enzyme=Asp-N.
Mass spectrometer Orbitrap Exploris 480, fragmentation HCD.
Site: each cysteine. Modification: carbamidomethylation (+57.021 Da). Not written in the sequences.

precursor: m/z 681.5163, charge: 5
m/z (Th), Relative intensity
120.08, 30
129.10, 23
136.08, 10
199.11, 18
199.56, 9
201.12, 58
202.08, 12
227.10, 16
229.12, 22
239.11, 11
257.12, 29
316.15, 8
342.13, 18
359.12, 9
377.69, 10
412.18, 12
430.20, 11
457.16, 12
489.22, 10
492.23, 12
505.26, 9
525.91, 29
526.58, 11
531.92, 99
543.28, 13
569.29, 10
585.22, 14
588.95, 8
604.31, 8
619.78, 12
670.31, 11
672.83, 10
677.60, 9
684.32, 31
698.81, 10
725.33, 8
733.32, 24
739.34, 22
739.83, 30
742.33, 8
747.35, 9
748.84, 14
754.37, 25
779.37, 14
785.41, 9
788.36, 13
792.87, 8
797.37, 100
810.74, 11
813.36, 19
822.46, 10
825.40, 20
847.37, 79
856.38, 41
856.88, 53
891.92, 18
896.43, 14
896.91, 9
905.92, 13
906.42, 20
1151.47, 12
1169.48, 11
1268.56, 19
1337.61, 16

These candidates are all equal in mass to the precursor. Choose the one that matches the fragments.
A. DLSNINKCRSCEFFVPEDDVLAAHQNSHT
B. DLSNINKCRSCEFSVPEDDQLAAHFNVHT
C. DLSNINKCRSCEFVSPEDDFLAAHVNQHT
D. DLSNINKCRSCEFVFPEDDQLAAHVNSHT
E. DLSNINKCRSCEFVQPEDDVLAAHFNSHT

Option B. Series b and y, matched ions: 7 for A, 19 for B, 13 for C, 7 for D and 9 for E.

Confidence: 0.99
Peak assignments: 120.08 is F immonium; 199.11 is int. PE-CO; 201.12 is a2; 202.08 is int. SN; 227.10 is int. PE; 229.12 is b2; 239.11 is y2-H2O; 257.12 is y2; 316.15 is b3; 342.13 is int. PED; 359.12 is int. DDQ; 377.69 is y6^2; 412.18 is b4-H2O; 430.20 is b4; 457.16 is int. PEDD; 505.26 is y9^2; 531.92 is y14^3; 543.28 is b5; 569.29 is y10^2; 585.22 is int. PEDDQ; 684.32 is y12^2; 739.34 is b12^2; 739.83 is y13-H2O^2; 748.84 is y13^2; 754.37 is y6; 785.41 is b7; 788.36 is y14-H2O^2; 797.37 is y14^2; 825.40 is y7; 847.37 is b14-H2O^2; 856.38 is b14^2; 856.88 is b14^2 13C; 896.43 is y8; 896.91 is b15-H2O^2; 905.92 is b15^2; 906.42 is b15^2 13C